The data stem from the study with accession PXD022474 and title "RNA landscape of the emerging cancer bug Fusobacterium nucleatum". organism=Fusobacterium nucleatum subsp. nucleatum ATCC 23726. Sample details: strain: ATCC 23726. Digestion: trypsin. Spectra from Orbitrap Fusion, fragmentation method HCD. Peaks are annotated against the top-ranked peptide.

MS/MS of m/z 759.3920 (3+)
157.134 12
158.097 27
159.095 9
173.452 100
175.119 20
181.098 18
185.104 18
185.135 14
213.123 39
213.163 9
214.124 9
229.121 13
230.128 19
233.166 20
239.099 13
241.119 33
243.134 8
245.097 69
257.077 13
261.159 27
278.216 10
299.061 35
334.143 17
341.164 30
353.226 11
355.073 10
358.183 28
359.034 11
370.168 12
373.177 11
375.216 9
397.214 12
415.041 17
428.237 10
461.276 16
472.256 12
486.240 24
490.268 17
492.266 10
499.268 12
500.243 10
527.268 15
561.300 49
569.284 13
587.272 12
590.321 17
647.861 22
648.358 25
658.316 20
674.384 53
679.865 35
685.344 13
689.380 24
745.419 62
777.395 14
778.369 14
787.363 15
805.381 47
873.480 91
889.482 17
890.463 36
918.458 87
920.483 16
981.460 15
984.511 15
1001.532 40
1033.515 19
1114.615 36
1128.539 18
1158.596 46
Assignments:
175.119,y1 +R
490.268,y4 +SVE
561.300,y5 +A
674.384,y6 +I
745.419,y7 +A
873.480,y8 +Q
1001.532,y9 +Q
1114.615,y10 +L
679.865,y12^2 +PM[Oxidation]
373.177,b3 +KED
587.272,b5 +VD
658.316,b6 +A
805.381,b7 +F
918.458,b8 +I
472.256,y4-18
428.237,y8-18^2
984.511,y9-17
492.266,y9-18^2
647.861,y12-64^2
241.119,b2-17
787.363,b7-18
890.463,a8
358.183,int IPM[Oxidation]
486.240,int PM[Oxidation]LQ
648.358,y12-64^2 iso1
Likeliest peptide: KEDVDAFIPM[Oxidation]LQQAIASVER
Certainty: 99%
Modified residues: oxidation on M10
Error: +1.0 ppm
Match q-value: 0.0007
Source protein: DUF1858 domain-containing protein (HMPREF0397_1696, D5RER1)
Residues: 55-74
Organism: Fusobacterium nucleatum
Order taken from the database: K1-D3, V4-D5, P9-M10, S17-E19